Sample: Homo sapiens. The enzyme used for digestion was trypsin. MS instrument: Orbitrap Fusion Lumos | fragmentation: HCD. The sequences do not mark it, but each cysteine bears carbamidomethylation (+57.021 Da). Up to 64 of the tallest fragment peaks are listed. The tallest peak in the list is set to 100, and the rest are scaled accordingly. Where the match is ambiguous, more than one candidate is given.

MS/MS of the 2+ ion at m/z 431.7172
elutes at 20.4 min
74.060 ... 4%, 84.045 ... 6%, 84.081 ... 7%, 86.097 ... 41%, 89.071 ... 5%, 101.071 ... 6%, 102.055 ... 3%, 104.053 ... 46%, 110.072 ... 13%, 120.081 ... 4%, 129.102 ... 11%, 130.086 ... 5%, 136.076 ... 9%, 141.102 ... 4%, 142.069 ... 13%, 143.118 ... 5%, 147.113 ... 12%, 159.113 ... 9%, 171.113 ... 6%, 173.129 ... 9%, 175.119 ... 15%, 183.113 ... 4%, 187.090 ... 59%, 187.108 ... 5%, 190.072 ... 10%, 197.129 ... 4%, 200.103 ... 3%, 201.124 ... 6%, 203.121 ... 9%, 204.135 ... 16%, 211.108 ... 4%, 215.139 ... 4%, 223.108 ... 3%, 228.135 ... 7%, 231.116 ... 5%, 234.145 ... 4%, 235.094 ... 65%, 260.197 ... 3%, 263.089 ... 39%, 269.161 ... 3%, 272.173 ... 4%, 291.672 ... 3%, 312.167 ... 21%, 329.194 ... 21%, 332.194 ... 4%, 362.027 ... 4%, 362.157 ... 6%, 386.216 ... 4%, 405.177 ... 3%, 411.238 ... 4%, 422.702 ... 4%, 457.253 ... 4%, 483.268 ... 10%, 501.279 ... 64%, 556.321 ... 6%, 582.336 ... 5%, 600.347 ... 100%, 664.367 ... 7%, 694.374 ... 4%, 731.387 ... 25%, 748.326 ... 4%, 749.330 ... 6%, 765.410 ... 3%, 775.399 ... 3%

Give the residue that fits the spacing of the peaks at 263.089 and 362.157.
The spacing comes out at 99.068. That corresponds to valine (V), residue mass 99.068.

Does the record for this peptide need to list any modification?
None.

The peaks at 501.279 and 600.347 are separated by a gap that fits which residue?
A difference of 99.068 is observed; it matches valine (V), residue mass 99.068.

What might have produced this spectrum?
- MMVATPGR, 98%

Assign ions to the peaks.
imm T 74.060 | imm M 104.053 | internal VA-CO 143.118 | internal VA 171.113 | y1 175.119 | internal MV-CO 203.121 | internal MV 231.116 | a2 235.094 | b2 263.089 | y6-H2O 2+ 291.672 | y3-NH3 312.167 | y3 329.194 | b3 362.157 | y5-H2O 483.268 | y5 501.279 | y6-H2O 582.336 | y6 600.347 | y7 731.387

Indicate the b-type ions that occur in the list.
b2 and b3.

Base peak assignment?
m/z: 600.347 | Ion: y6 | Description: the last 6 residues (VATPGR), charge 1+

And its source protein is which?
Probable ATP-dependent RNA helicase DDX41 (DDX41, Q9UJV9), residues 316 to 323.

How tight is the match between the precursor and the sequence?
A theoretical m/z of 431.7173 puts the error at -0.3 ppm.